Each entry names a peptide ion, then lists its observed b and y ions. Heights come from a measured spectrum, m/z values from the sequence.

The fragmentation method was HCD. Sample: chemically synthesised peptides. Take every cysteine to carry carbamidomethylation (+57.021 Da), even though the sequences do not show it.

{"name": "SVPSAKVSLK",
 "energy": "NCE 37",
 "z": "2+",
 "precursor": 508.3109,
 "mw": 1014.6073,
 "ms2": {"147.113": [18.4, "y1"], "187.108": [15.7, "b2"], "260.197": [4.1, "y2"], "323.218": [0.6, "y6^2"], "347.229": [12.6, "y3"], "366.734": [6.9, "y7^2"], "415.261": [100.0, "y8^2"], "446.297": [15.7, "y4"], "570.325": [9.5, "b6"], "574.392": [9.5, "y5"], "645.429": [24.1, "y6"], "732.461": [58.8, "y7"], "829.514": [57.5, "y8"]}}

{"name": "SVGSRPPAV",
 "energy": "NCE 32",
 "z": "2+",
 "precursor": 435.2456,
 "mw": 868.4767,
 "ms2": {"118.086": [1.4, "y1"], "187.108": [11.2, "b2"], "189.123": [0.1, "y2"], "244.129": [0.9, "b3"], "286.176": [1.1, "y3"], "292.661": [0.5, "b6^2"], "331.161": [0.1, "b4"], "341.188": [0.1, "b7^2"], "383.229": [11.0, "y4"], "391.730": [0.2, "y8^2"], "487.262": [1.5, "b5"], "539.330": [1.5, "y5"], "584.315": [4.2, "b6"], "626.362": [4.2, "y6"], "683.383": [100.0, "y7"], "752.405": [1.7, "b8"], "782.452": [0.8, "y8"]}}

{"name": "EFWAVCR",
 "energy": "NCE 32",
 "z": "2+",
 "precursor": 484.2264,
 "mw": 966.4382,
 "ms2": {"175.119": [11.2, "y1"], "253.131": [0.2, "y4^2"], "277.118": [5.1, "b2"], "335.150": [27.1, "y2"], "346.171": [2.0, "y5^2"], "434.218": [45.8, "y3"], "463.198": [1.3, "b3"], "505.255": [100.0, "y4"], "534.235": [0.9, "b4"], "691.334": [72.6, "y5"], "838.403": [2.2, "y6"]}}

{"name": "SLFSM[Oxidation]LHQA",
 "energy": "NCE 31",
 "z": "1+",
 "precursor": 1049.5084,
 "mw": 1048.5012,
 "ms2": {"201.123": [16.7, "b2"], "218.114": [18.3, "y2"], "348.192": [12.2, "b3"], "355.172": [100.0, "y3"], "435.224": [15.9, "b4"], "468.257": [14.0, "y4"], "582.259": [16.3, "b5"], "832.402": [24.9, "b7"], "960.461": [12.2, "b8"]}}

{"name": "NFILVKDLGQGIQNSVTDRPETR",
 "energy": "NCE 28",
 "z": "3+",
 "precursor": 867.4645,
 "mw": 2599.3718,
 "ms2": {"175.119": [14.6, "y1"], "262.119": [59.2, "b2"], "276.167": [26.0, "y2"], "329.685": [50.2, "y5^2"], "375.203": [90.2, "b3"], "488.287": [35.3, "b4"], "502.262": [9.6, "y4"], "587.355": [17.2, "b5"], "658.363": [6.7, "y5"], "736.876": [20.6, "y13^2"], "773.390": [42.4, "y6"], "800.906": [10.9, "y14^2"], "829.416": [49.7, "y15^2"], "885.958": [40.3, "y16^2"], "943.472": [94.0, "y17^2"], "1007.519": [100.0, "y18^2"], "1057.053": [55.8, "y19^2"], "1113.595": [83.1, "y20^2"], "1163.114": [21.4, "b21^2"], "1170.138": [36.1, "y21^2"]}}

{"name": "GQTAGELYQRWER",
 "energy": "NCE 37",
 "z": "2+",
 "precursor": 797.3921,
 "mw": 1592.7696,
 "ms2": {"175.119": [100.0, "y1"], "186.087": [73.3, "b2"], "287.135": [38.8, "b3"], "469.236": [18.4, "y6^2"], "490.241": [11.6, "y3"], "525.778": [21.4, "y7^2"], "1104.543": [13.6, "b10"], "1290.623": [30.5, "b11"], "1307.649": [13.3, "y10"], "1419.665": [20.2, "b12"]}}

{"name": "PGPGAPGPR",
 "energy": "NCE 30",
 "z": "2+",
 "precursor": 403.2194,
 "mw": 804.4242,
 "ms2": {"155.081": [37.9, "b2"], "175.119": [3.2, "y1"], "213.627": [2.0, "y4^2"], "249.145": [1.0, "y5^2"], "252.134": [1.0, "b3"], "272.172": [1.7, "y2"], "309.156": [3.5, "b4"], "326.182": [100.0, "y7^2"], "329.193": [3.1, "y3"], "354.693": [7.1, "y8^2"], "380.193": [12.1, "b5"], "426.246": [73.2, "y4"], "497.283": [11.7, "y5"], "554.305": [41.5, "y6"], "651.357": [49.2, "y7"], "708.379": [98.9, "y8"]}}

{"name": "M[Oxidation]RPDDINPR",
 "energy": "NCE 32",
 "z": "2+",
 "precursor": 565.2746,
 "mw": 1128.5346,
 "ms2": {"175.119": [20.1, "y1"], "272.172": [16.5, "y2"], "304.144": [9.1, "b2"], "386.215": [3.9, "y3"], "413.706": [13.2, "y7^2"], "491.757": [7.7, "y8^2"], "499.299": [100.0, "y4"], "516.224": [18.8, "b4"], "614.326": [31.9, "y5"], "631.250": [51.5, "b5"], "729.353": [3.8, "y6"], "826.405": [63.0, "y7"], "858.377": [18.2, "b7"]}}

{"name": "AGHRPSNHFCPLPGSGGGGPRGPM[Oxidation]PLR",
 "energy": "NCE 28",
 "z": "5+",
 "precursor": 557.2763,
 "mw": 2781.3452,
 "ms2": {"133.566": [0.9, "b3^2"], "175.119": [4.8, "y1"], "266.125": [7.2, "b3"], "385.256": [2.8, "y3"], "388.842": [30.4, "b10^3"], "418.884": [1.9, "y13^3"], "421.193": [7.3, "b11^3"], "422.226": [4.0, "b4"], "429.210": [4.8, "b8^2"], "458.888": [4.2, "b12^3"], "470.242": [49.6, "y15^3"], "491.239": [2.9, "b13^3"], "498.774": [4.5, "y9^2"], "502.744": [4.5, "b9^2"], "510.246": [2.6, "b14^3"], "527.285": [12.6, "y10^2"], "555.795": [15.6, "y11^2"], "558.264": [75.8, "b16^3"], "582.759": [87.3, "b10^2"], "584.306": [25.4, "y12^2"], "627.822": [15.2, "y13^2"], "631.286": [11.6, "b11^2"], "656.333": [33.0, "y14^2"], "687.828": [55.6, "b12^2"], "688.340": [37.6, "y20^3"], "704.859": [100.0, "y15^2"], "764.865": [11.2, "b14^2"], "808.381": [3.7, "b15^2"], "1004.481": [2.3, "b9"]}}